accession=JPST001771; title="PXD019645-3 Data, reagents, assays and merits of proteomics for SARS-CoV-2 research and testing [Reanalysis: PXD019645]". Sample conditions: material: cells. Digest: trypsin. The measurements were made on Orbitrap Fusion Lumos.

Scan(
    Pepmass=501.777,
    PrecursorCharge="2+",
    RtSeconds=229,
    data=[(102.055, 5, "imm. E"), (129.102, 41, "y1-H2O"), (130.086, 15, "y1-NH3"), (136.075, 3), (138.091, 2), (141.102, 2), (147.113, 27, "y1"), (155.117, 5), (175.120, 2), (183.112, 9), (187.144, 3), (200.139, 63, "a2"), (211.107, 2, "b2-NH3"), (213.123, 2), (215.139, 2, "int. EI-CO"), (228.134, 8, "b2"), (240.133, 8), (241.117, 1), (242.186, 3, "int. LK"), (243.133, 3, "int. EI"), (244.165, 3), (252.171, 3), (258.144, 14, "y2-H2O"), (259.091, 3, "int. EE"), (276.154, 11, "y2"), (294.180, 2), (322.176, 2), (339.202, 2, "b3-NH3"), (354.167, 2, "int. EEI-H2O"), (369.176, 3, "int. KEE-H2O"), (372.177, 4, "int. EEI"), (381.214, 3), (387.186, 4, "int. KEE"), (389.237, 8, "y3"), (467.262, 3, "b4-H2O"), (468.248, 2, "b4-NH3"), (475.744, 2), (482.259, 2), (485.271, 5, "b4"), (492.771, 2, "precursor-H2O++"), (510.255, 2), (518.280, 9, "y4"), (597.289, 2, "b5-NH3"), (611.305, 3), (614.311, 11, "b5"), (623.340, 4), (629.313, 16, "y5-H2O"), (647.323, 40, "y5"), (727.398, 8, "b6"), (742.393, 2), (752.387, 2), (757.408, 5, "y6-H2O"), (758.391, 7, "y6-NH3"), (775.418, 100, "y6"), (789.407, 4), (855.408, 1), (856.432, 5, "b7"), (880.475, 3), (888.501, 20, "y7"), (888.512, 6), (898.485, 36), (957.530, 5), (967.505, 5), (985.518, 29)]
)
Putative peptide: NLKEEIEK, confident
Theoretical neutral mass: 1001.5393 Da
Intensity explained: 75%
Backbone bonds with an ion: 7 of 7
Residues whose order the peaks leave open: none